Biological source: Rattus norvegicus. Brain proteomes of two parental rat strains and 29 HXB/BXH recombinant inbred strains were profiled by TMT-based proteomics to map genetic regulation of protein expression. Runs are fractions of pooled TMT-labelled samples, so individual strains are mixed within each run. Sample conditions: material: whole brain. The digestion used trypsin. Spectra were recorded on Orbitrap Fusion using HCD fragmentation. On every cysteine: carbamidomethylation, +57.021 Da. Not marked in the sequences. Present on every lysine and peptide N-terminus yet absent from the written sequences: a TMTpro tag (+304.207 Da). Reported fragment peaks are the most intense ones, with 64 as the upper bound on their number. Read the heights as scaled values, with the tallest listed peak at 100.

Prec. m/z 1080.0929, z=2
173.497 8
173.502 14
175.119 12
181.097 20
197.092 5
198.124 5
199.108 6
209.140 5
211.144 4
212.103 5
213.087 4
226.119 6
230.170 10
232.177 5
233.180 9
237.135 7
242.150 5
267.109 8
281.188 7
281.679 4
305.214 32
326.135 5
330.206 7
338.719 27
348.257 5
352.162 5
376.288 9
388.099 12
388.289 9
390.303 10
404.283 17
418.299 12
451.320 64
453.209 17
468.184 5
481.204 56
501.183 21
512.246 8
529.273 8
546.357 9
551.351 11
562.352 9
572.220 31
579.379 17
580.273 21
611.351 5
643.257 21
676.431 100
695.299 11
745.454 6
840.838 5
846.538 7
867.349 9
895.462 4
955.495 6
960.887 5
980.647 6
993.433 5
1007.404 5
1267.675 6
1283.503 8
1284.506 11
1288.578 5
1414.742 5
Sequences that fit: {"IQAQFAQLAQLNPQER": "very likely, 90%"}
Theoretical neutral mass: 2158.1819 Da | Precursor mass error: -5.0 ppm | Intensity explained: 14% | Bond coverage: 7 of 15 | Neutral mass: 2158.171 Da | Order not shown by the fragments: A3-Q4, A6-L8, A9-N12, P13-E15
Annotated peaks:
- 305.214: whole tag
- 175.119: y1
- 418.299: b1
- 390.303: a1
- 546.357: b2
- 512.246: y4-17
- 529.273: y4
- 745.454: b4
- 1267.675: y11
- 955.495: y8
- 1414.742: y12